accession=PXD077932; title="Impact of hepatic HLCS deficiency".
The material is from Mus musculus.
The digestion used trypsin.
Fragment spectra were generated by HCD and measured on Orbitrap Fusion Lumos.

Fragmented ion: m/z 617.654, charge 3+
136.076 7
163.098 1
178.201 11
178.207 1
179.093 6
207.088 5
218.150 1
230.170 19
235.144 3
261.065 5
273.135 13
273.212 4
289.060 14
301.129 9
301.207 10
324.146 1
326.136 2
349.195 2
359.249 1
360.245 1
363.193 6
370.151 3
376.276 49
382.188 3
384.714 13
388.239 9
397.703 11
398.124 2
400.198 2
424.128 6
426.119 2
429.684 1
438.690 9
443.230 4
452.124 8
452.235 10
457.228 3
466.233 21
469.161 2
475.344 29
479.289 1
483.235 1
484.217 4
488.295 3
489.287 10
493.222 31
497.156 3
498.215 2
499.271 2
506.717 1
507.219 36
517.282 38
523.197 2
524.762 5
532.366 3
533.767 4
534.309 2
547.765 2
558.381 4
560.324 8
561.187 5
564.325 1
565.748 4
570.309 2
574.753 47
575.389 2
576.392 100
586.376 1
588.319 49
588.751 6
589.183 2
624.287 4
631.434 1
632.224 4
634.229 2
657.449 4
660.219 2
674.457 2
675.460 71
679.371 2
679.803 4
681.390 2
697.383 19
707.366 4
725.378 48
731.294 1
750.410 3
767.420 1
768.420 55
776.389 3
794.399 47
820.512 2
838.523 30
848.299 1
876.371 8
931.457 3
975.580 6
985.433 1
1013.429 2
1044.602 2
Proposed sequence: [TMT6plex]-ASEAHC[Trioxidation]HYVTVK[TMT6plex] - 0.90
Modified residues: a TMT 6/10/11-plex tag on the N-terminus, trioxidation on C6 and a TMT 6/10/11-plex tag on K12
Molecular formula: C74[13C]8H129N19[15N]2O25S
Calculated monoisotopic mass: 1849.9398 Da
Matched intensity: 65%
Residues whose order the peaks leave open: none
Annotation:
136.076	Imm-Y
230.170	whole tag
261.065	int. HC[Trioxidation]-28
273.135	int. HY-28
273.212	a1
289.060	int. HC[Trioxidation]
301.129	int. HY
301.207	b1
359.249	y1-17
360.245	a2
363.193	b5(2+)
376.276	y1
388.239	b2
400.198	int. HYV
426.119	int. HC[Trioxidation]H
429.684	b6-18(2+)
438.690	b6(2+)
452.124	int. C[Trioxidation]HY
475.344	y2
479.289	y6-18(2+)
488.295	y6(2+)
489.287	a3
497.156	int. AHC[Trioxidation]H
498.215	b7-18(2+)
499.271	b3-18
507.219	b7(2+)
517.282	b3
558.381	y3-18
560.324	a4
570.309	b4-18
576.392	y3
588.319	b4
588.751	b8(2+)
589.183	int. HC[Trioxidation]HY
657.449	y4-18
675.460	y4
679.803	b10-18(2+)
697.383	a5
707.366	b5-18
725.378	b5
820.512	y5-18
838.523	y5
876.371	b6
975.580	y6
985.433	a7
1013.429	b7